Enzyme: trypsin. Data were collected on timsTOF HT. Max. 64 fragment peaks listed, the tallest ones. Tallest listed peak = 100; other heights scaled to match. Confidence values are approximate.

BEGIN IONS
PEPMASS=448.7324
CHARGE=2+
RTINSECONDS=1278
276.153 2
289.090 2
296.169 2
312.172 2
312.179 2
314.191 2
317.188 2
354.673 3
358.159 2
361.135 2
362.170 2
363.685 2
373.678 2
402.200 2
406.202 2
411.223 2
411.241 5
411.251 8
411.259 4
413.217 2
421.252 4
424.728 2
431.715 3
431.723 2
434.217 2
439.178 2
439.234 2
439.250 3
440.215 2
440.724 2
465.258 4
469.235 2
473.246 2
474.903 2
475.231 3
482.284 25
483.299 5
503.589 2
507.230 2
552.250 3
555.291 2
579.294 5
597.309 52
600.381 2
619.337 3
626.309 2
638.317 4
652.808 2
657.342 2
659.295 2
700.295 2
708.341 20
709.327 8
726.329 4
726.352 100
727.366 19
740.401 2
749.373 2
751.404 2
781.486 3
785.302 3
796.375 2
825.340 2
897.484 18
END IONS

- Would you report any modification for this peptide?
  No, nothing to report.

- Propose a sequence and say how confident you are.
  1. GLEDAVHR (confidence 99%)

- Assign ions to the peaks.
    726.352 y6
  597.309 y5
  482.284 y4
  708.341 y6-H2O
  709.327 y6-NH3
  411.251 y3
  579.294 y5-H2O
  465.258 y4-NH3
  354.673 y6-H2O++
  411.223 y7-H2O++
  363.685 y6++
  440.215 precursor-NH3++
  312.179 y2
  358.159 int LED

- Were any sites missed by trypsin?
  No missed cleavages.

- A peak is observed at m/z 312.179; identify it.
  The ion observed at m/z 312.179 is y2. It represents the last 2 residues (HR), charge 1+.

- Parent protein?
  asparagine synthase (glutamine-hydrolyzing) (D1632_15275, A0A3M7L844), residues 215 to 222; number of other genes with the same peptide: 1.

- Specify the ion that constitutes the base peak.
  The m/z 726.352 peak is y6, meaning the last 6 residues (EDAVHR), charge 1+.